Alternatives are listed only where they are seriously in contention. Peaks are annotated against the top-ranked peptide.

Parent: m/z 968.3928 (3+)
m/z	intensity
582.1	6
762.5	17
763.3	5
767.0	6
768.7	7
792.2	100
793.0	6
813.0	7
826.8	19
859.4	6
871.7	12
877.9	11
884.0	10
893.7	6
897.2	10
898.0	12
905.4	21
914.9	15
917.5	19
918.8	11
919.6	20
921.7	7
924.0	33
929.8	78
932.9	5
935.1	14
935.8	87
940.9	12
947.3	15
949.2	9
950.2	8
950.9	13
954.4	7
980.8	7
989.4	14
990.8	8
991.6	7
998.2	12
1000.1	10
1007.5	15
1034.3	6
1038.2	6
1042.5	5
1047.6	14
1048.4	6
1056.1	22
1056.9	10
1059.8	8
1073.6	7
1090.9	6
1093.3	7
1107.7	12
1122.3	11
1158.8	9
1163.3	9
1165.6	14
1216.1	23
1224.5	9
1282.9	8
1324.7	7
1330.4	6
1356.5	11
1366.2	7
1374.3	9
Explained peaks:
  582.1 y4+
  792.2 y6+ +PL
  905.4 y7+ +L
  1034.3 y8+ +E
  1163.3 y9+ +E
  762.5 y12++ +RGF
  826.8 y13++ +E
  917.5 y14++ +T(+79.97)
  1122.3 y17++ +S(+79.97)LE
  1165.6 y18++ +S
  1216.1 y19++ +T
  1330.4 y21++ +ND
  768.7 b13++
  1000.1 b17++
  932.9 y15-H3PO4++
  989.4 y16-H3PO4++
  1224.5 y20-H3PO4++
  950.9 b17-H3PO4++
  990.8 b17-H2O++
  1007.5 b18-H3PO4++
  1056.1 b19-H3PO4++ or b18++
  1374.3 y22++ or y23-H3PO4++
  935.8 precursor-H3PO4+++
Candidates:
1. GVSNDTSS(+79.97)LET(+79.97)ERGFEELPLC(+57.02)SC(+57.02)R	55%
2. GVSNDTS(+79.97)SLET(+79.97)ERGFEELPLC(+57.02)SC(+57.02)R	30%
3. GVSNDT(+79.97)SSLET(+79.97)ERGFEELPLC(+57.02)SC(+57.02)R	10%
Positional isomers that this scan does not fully resolve.
Species: Mus musculus | Measured neutral mass: 2902.157 Da

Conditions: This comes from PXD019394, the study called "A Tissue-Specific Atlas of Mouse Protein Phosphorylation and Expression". The analysed material came from Mus musculus. Recorded for this sample: run type: fraction series; material: testis; extract: phosphopeptides, SCX-IMAC enrichment; fraction: 4. Digestion enzyme: trypsin. Tandem mass spectra were obtained on LTQ Orbitrap by means of CID fragmentation. The fragment scans are low resolution (about ±0.5 m/z).